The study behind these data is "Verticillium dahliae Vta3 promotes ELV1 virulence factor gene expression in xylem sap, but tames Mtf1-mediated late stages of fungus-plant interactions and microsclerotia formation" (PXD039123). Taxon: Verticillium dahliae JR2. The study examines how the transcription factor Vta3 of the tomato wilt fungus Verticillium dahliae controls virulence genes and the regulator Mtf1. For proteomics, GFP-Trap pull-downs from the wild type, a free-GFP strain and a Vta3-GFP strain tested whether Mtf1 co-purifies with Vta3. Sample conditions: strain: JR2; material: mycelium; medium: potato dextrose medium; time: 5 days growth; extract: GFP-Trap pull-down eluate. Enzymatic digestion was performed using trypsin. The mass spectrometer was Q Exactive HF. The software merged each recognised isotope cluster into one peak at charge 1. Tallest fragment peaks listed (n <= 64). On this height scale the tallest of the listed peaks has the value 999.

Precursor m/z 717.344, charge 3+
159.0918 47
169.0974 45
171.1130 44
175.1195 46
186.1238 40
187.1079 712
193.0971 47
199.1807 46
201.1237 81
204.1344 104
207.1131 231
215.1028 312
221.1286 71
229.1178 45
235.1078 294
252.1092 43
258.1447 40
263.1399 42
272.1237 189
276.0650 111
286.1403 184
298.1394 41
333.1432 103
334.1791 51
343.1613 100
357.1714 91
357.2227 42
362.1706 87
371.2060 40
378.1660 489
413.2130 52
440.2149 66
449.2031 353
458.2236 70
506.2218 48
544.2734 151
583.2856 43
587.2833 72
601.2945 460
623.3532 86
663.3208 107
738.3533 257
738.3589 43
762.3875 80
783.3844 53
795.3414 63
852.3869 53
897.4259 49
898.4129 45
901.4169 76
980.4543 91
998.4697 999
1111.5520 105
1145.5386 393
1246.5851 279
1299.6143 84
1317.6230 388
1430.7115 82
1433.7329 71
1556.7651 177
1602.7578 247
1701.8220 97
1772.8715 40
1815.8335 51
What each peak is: AV internal 171.1130 | y2-H2O 186.1238 | a2 187.1079 | DI-CO internal 201.1237 | y2 204.1344 | YA-CO internal 207.1131 | b2 215.1028 | DI internal 229.1178 | YA internal 235.1078 | VY internal 263.1399 | VGD internal 272.1237 | GDI internal 286.1403 | VYA internal 334.1791 | AVGD internal 343.1613 | b3 378.1660 | b4 449.2031 | y6 544.2734 | y7-H2O 583.2856 | b6-H2O 587.2833 | y7 601.2945 | y8 738.3533 | y9 901.4169 | y10-H2O 980.4543 | y10 998.4697 | y11 1145.5386 | y12 1246.5851 | y13-H2O 1299.6143 | y13 1317.6230 | y14 1430.7115 | y16 1602.7578 | y17 1701.8220 | y18 1772.8715
Rank 1: DVYAVGDIATFPYHGPGGEGK (99%)
Elemental formula: C98H140N24O31 | Monoisotopic mass: 2149.0116 Da | Bonds covered: 14 of 20 | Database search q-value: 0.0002 | Observed mass: 2149.010 Da